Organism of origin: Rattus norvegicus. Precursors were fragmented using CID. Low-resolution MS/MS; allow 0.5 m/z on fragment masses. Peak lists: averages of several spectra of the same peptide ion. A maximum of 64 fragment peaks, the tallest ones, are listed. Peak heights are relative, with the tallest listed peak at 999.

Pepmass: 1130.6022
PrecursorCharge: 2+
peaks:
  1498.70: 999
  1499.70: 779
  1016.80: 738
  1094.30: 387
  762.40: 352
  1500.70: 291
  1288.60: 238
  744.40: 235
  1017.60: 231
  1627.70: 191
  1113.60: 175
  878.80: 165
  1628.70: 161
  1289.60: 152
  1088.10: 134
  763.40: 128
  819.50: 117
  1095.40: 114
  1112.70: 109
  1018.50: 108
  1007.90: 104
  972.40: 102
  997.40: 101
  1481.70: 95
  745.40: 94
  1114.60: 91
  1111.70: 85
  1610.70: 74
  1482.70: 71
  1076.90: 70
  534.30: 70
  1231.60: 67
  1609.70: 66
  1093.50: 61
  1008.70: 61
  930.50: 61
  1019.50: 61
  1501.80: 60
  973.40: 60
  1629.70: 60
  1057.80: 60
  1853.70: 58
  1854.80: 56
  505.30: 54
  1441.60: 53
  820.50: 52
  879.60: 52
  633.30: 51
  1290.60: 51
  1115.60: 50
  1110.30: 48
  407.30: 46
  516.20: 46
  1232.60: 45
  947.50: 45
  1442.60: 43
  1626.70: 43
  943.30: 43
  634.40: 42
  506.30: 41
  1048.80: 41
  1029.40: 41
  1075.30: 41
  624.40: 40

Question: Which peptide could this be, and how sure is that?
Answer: IDFEKEPLGVNAQGQQVFLK
Match confidence: 99%

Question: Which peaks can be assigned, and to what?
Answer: 407.30 = y3 | 505.30 = b4 | 506.30 = y4 | 633.30 = b5 | 744.40 = y6-H2O | 762.40 = y6 | 763.40 = y6 M+1 | 819.50 = y7 | 820.50 = y7 M+1 | 878.80 = y16^2 | 930.50 = y8-NH3 | 947.50 = y8 | 972.40 = b8 | 973.40 = b8 M+1 | 1016.80 = y18^2 | 1018.50 = y9 | 1019.50 = y9 M+1 | 1029.40 = b9 | 1231.60 = y11 | 1232.60 = y11 M+1 | 1288.60 = y12 | 1289.60 = y12 M+1 | 1441.60 = b13 | 1442.60 = b13 M+1 | 1481.70 = b14-NH3 or y14-NH3 | 1498.70 = y14 or b14 | 1609.70 = b15-NH3 | 1610.70 = y15-NH3 | 1626.70 = b15 | 1627.70 = y15 | 1628.70 = y15 M+1